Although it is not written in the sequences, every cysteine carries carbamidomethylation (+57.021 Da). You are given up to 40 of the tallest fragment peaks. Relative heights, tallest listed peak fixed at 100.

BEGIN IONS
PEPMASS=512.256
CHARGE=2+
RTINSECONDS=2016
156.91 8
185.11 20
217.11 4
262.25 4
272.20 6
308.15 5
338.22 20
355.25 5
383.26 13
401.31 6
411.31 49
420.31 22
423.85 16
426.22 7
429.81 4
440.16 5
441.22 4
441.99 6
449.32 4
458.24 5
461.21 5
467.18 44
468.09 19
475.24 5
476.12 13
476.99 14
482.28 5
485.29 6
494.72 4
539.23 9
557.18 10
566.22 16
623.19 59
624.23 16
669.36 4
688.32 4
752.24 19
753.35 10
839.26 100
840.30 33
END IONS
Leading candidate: ALSEGVEYR (prob. 99%)
PTMs: none; Chemical formula: C44H70N12O16; Calculated mass: 1022.5033 Da; Matched intensity: 81%; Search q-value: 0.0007; From protein: Succinate dehydrogenase flavoprotein subunit (sdhA, Q88FA7); Taxon: Pseudomonas putida; Order not shown by the fragments: Y8-R9
Fragment matches: 839.26 (y7), 623.19 (y5), 411.31 (y7-H2O^2), 467.18 (y3), 840.30 (y7 iso1), 420.31 (y7^2), 338.22 (y2), 185.11 (b2), 468.09 (y3 iso1), 752.24 (y6), 624.23 (y5 iso1), 566.22 (y4), 476.99 (y8^2), 383.26 (b4-H2O), 753.35 (y6 iso1), 557.18 (b6), 539.23 (b6-H2O), 272.20 (b3), 401.31 (b4), 458.24 (b5), 440.16 (b5-H2O)

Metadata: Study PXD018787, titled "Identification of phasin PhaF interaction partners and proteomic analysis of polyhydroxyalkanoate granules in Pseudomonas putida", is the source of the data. Sample origin: Pseudomonas putida KT2440. Recorded for this sample: strain: KT2440; material: PHA granules; medium: M63 nitrogen-limited minimal medium with 15 mM sodium octanoate; time: 24 hours; extract: glycerol gradient granule isolation. Digestion enzyme: trypsin. The mass spectrometer used was LTQ Orbitrap Velos, with CID as the fragmentation method. Fragment masses are of low resolution, good to about 0.5 m/z.